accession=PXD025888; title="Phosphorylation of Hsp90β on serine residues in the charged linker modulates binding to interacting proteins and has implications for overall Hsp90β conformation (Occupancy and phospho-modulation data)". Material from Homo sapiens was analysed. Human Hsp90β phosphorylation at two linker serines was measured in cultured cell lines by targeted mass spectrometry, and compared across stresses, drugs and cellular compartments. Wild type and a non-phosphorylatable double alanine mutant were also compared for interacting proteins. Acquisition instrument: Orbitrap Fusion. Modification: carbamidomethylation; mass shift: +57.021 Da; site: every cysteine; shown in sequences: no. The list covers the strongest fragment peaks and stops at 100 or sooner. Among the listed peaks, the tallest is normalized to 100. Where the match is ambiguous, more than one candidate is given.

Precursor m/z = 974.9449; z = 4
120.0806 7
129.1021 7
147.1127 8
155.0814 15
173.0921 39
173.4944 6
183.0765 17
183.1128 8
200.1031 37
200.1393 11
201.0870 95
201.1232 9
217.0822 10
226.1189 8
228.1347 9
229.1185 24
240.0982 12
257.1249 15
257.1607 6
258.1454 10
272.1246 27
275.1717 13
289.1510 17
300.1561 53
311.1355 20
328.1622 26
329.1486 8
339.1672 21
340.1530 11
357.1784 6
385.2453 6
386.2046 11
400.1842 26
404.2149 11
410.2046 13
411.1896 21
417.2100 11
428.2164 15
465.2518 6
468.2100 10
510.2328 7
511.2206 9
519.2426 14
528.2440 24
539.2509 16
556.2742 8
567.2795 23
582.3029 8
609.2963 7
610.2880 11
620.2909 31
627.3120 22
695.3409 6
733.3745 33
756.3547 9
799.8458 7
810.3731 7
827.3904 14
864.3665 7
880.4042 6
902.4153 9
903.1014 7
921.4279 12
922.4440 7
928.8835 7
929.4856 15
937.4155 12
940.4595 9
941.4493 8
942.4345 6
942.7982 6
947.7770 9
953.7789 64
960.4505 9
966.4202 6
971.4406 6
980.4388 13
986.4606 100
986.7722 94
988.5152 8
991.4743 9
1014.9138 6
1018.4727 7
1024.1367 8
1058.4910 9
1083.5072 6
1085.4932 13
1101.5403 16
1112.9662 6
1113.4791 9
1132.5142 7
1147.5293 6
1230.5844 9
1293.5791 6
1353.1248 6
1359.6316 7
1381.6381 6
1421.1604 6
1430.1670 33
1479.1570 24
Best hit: AEAQQVEALPGPSLDQWHRS(+79.97)AGEEEDGPVLTDEQK - 70%; else AEAQQVEALPGPS(+79.97)LDQWHRSAGEEEDGPVLTDEQK - 25%
These differ only in where the modification sits.
From protein: ADP-ribosylation factor-like protein 6-interacting protein 4 (ARL6IP4, Q66PJ3)
Organism: Homo sapiens
Neutral mass: 3895.750 Da
Fragment matches for the leading candidate: 129.1021 y1-H2O, 147.1127 y1, 155.0814 internal PG, 173.0921 a2, 183.0765 b2-H2O, 183.1128 internal SL-H2O, 200.1031 internal AQ, 200.1393 internal QV-CO, 201.0870 b2, 201.1232 internal SL, 217.0822 internal TD, 228.1347 internal QV, 229.1185 internal VE, 257.1249 internal QQ, 257.1607 y2-H2O, 258.1454 y2-NH3, 272.1246 b3, 275.1717 y2, 300.1561 internal VEA, 311.1355 internal EAQ-H2O, 328.1622 internal AQQ, 329.1486 internal EAQ, 339.1672 internal PGPS, 357.1784 internal QVE, 386.2046 y3-H2O, 400.1842 b4, 404.2149 y3, 428.2164 internal QVEA, 465.2518 y8++, 510.2328 b5-H2O, 511.2206 b5-NH3, 519.2426 y4, 528.2440 b5, 567.2795 internal PGPSLD, 609.2963 b6-H2O, 610.2880 b6-NH3, 620.2909 y5, 627.3120 b6, 733.3745 y6, 756.3547 b7, 827.3904 b8, 921.4279 y17-H3PO4++, 1024.1367 y27+++, 1101.5403 y10, 1132.5142 b20-NH3++, 1230.5844 y11, 1353.1248 y24-H3PO4++, 1359.6316 y12, 1381.6381 y25-H3PO4++, 1430.1670 y26-H3PO4++, 1479.1570 y26++